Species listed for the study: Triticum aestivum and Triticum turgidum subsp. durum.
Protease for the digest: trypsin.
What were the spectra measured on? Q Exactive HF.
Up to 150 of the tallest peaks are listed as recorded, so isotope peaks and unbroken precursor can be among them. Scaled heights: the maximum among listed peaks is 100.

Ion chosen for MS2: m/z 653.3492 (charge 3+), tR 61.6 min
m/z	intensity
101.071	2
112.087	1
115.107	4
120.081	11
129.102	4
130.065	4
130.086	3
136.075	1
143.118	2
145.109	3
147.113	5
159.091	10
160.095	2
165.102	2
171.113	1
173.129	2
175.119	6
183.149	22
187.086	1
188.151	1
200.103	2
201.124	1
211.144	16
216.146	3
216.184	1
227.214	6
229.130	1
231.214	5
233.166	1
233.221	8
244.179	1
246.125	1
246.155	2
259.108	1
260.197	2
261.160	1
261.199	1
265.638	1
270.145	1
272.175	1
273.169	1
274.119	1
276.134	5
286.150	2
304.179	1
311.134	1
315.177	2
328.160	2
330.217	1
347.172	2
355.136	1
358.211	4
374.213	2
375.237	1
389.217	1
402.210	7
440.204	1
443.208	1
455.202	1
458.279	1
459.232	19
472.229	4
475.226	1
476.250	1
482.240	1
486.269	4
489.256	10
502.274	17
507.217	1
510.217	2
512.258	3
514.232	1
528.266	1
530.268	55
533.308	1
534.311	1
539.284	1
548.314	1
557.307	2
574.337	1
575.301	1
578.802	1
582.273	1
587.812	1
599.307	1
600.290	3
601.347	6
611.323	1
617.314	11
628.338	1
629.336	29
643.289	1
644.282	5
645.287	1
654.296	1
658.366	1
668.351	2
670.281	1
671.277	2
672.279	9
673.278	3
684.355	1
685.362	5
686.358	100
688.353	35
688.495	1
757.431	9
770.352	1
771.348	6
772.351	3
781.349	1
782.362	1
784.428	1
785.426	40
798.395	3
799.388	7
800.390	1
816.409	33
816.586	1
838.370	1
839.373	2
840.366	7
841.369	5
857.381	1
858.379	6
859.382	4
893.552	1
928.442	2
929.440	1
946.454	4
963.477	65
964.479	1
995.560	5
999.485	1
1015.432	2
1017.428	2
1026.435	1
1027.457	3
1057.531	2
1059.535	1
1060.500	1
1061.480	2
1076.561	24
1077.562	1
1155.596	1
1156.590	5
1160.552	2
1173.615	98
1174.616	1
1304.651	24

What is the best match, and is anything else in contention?
1. (itraq4)-AGEGAVGVPLFQAQWGAR - 0.99

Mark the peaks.
ion	m/z
y1	175.119
y2	246.155
y4	489.256
y5	617.314
y6	688.353
y7	816.409
y8	963.477
y8++	482.240
y9	1076.561
y10	1173.615
b1	216.146
b2	273.169
b3	402.210
b4	459.232
b5	530.268
b6	629.336
b7	686.358
b8	785.426
b10	995.560
y2-NH3	229.130
y3-NH3	286.150
y4-NH3	472.229
y5-NH3	600.290
y7-NH3	799.388
y8-NH3	946.454
y9-NH3	1059.535
y10-NH3	1156.590
y10-NH3++	578.802
y11-NH3++	628.338
b5-H2O	512.258
b6-H2O	611.323
b7-H2O	668.351
a1	188.151
a3	374.213
a5	502.274
a7	658.366
a8	757.431
internal-AV-CO	143.118
internal-AV	171.113
internal-PL-CO	183.149
internal-QA	200.103
internal-PL	211.144
internal-LF-CO	233.166
internal-LF	261.160
internal-FQ	276.134
internal-QAQ	328.160
internal-FQA	347.172
internal-PLF	358.211
internal-LFQ	389.217
internal-FQAQ	475.226
internal-PLFQ	486.269
internal-PLFQA	557.307
internal-PLFQAQ	685.362
imm. Q	101.071
imm. R-NH3	112.087
imm. F	120.081
imm. W	159.091
tag ion	145.109
reporter ion	115.107
imm. W isotope	160.095
y7-NH3 isotope	800.390
y8 isotope	964.479
y9 isotope	1077.562
y10 isotope	1174.616

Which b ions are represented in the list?
b1, b2, b3, b4, b5, b6, b7, b8 and b10.

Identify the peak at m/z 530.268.
The m/z 530.268 peak is b5, meaning the first 5 residues (AGEGA), charge 1+.